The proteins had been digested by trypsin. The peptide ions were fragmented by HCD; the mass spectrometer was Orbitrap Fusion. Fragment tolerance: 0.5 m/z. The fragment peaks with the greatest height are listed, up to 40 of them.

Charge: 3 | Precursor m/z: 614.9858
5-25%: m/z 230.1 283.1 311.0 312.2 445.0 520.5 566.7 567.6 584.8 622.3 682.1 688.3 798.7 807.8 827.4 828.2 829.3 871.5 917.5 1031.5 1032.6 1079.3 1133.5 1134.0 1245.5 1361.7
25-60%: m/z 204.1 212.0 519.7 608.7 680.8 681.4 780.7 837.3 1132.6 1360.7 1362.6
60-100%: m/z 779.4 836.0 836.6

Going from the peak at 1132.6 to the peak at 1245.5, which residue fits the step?
Difference 112.9, in line with leucine or isoleucine (L/I) (residue mass 113.1).

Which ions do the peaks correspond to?
204.1 = y2; 445.0 = y4; 688.3 = y6; 1031.5 = y9; 1132.6 = y10; 566.7 = y10 2+; 1245.5 = y11; 1360.7 = y12; 680.8 = y12 2+; 519.7 = y14 3+; 807.8 = y15 2+; 836.0 = y16 2+; 871.5 = y17 2+; 230.1 = b3; 212.0 = b3-H2O; 827.4 = y16-NH3 2+ or y16-H2O 2+; 1032.6 = y9 isotope; 1133.5 = y10 isotope; 1361.7 = y12 isotope

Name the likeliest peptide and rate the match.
{"TAGGPVDLTDDLDKLQGK": "99%"}

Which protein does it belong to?
Plastid-lipid-associated protein 6, chloroplastic (PAP6, Q9LW57), residues 121 to 138; it is shared, with other genes numbering 2.

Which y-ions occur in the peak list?
y2, y4, y6, y9, y10, y11, y12, y14, y15, y16 and y17.

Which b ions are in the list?
b3.

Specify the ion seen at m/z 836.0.
At m/z 836.0 the ion is y16 2+, which denotes the last 16 residues (GGPVDLTDDLDKLQGK), charge 2+.